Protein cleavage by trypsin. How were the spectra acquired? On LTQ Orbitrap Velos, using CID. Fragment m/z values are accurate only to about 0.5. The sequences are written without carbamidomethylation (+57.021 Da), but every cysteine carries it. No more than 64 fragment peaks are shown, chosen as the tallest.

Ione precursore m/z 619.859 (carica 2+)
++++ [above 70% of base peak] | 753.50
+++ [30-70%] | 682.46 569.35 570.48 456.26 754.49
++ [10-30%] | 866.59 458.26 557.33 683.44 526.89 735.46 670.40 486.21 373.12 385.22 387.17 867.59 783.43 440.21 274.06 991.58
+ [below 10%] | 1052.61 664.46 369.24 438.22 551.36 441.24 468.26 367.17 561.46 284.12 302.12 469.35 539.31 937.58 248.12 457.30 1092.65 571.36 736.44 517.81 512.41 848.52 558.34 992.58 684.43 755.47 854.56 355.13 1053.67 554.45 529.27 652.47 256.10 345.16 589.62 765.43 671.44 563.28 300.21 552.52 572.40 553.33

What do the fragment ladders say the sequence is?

In neutral form, the 2+ precursor at m/z 619.859 has a mass of 1237.703 Da.

y ladder, read from the C-terminal end, beginning with water plus a proton (19.018):
y2 248.12: +229.10 = maybe D + N, or K/Q + T; order not shown
y3 385.22: +137.10 = H
y4 456.26: +71.04 = A
y5 569.35: +113.09 = L/I
y6 682.46: +113.11 = L/I
y7 753.50: +71.04 = A
y8 866.59: +113.09 = L/I
y9 937.58: +70.99 = A
y10 1052.61: +115.03 = D
Last y ion to MH+: 186.10 = maybe W, or A + D, or E + G, or S + V; order not shown

Stepping through the b ions from the N-terminus, beginning from a proton (1.007):
b? 302.12: +301.11 = maybe D + W; order not shown
b? 373.12: +71.00 = A
b? 486.21: +113.09 = L/I
b? 557.33: +71.12 = A
b? 670.40: +113.07 = L/I
b? 783.43: +113.03 = L/I
b? 854.56: +71.13 = A
b? 991.58: +137.02 = H
b? 1092.65: +101.07 = T
From the end of the b ladder to the whole peptide (MH+, less water): 128.05 = K/Q

So far the sequence reads [186.10]DALALLAHT(K/Q), with masses in place of the unread parts. L = Leu or Ile.

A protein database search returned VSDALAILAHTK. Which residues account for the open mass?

Gap 186.10 -> VS (186.100)
Its calculated mass is 1237.703 Da, and the precursor gives 1237.703.

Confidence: 99%
Explained peaks: 248.12 y2; 385.22 y3; 456.26 y4; 569.35 y5; 682.46 y6; 753.50 y7; 866.59 y8; 937.58 y9; 1052.61 y10; 526.89 y10(2+); 302.12 b3; 373.12 b4; 486.21 b5; 557.33 b6; 670.40 b7; 783.43 b8; 854.56 b9; 991.58 b10; 1092.65 b11; 367.17 y3-18; 438.22 y4-18; 551.36 y5-18; 664.46 y6-18; 735.46 y7-18; 848.52 y8-18; 284.12 b3-18; 355.13 b4-18; 468.26 b5-18; 539.31 b6-18; 652.47 b7-18; 765.43 b8-18; 274.06 a3; 345.16 a4; 458.26 a5; 529.27 a6; 457.30 y4 M+1; 552.52 y5-18 M+1; 558.34 b6 M+1; 671.44 b7 M+1; 683.44 y6 M+1; 754.49 y7 M+1; 867.59 y8 M+1; 992.58 b10 M+1; 1053.67 y10 M+1